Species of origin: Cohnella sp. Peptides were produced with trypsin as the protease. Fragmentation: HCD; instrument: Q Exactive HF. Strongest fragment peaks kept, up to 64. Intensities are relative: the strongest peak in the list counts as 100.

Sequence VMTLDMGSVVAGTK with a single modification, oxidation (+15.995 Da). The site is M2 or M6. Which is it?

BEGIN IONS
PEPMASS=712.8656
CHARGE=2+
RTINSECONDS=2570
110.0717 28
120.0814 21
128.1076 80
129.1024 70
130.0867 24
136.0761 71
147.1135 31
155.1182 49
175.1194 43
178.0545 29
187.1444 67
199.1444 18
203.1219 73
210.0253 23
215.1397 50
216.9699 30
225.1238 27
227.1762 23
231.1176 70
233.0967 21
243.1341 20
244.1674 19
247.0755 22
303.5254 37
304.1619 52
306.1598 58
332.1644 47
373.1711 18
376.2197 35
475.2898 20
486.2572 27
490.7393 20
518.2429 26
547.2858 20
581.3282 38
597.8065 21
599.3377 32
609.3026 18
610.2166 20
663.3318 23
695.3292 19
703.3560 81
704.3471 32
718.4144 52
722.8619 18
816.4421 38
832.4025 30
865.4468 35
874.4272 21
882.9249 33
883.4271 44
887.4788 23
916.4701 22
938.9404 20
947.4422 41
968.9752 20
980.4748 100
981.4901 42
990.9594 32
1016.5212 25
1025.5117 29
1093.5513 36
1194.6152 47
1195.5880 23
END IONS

M6 carries the modification: VMTLDM[+15.9949]GSVVAGTK. What is seen for b2+ at 231.1176, b3+ at 332.1644 and y10+ at 980.4748 fits M6 and does not fit M2.

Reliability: 0.99
Identified fragments:
mz,ion
980.4748,y10+
203.1219,a2+
231.1176,b2+
129.1024,y1-H2O+
718.4144,y8+
332.1644,b3+
1194.6152,y12+
1093.5513,y11+
376.2197,y4+
865.4468,y9+
704.3471,parent-NH3++
147.1135,y1+
130.0867,y1-NH3+
663.3318,y13++
597.8065,y12++
547.2858,y11++
475.2898,y5+
490.7393,y10++